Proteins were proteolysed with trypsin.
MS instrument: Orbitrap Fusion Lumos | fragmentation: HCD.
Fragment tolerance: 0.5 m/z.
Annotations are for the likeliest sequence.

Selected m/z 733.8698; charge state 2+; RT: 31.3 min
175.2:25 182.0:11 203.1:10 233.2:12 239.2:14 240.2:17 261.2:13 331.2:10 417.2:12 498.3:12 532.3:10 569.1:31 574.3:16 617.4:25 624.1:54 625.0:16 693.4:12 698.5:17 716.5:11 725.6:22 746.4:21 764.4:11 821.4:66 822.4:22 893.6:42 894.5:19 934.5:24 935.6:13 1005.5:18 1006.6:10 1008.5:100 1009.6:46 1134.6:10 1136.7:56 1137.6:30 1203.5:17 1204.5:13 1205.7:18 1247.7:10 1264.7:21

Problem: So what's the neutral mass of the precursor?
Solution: 1465.725 Da, calculated as (m/z − 1.00728) × 2.

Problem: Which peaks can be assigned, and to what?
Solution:
- 175.2: y1 or a2
- 203.1: b2
- 331.2: b3
- 417.2: y3
- 498.3: y4-H2O
- 569.1: y9^2
- 574.3: b5
- 617.4: y5
- 624.1: y10-H2O^2
- 693.4: a6
- 698.5: y11^2
- 746.4: y6
- 893.6: y7
- 894.5: y7 isotope
- 934.5: b8-NH3
- 935.6: b8-NH3 isotope
- 1008.5: y8
- 1009.6: y8 isotope
- 1136.7: y9
- 1137.6: y9 isotope
- 1247.7: y10-NH3
- 1264.7: y10

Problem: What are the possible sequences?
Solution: AMQKDFETVLER (prob. 0.99)

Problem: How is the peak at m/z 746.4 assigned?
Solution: m/z 746.4 corresponds to y6, i.e. the last 6 residues (ETVLER), charge 1+.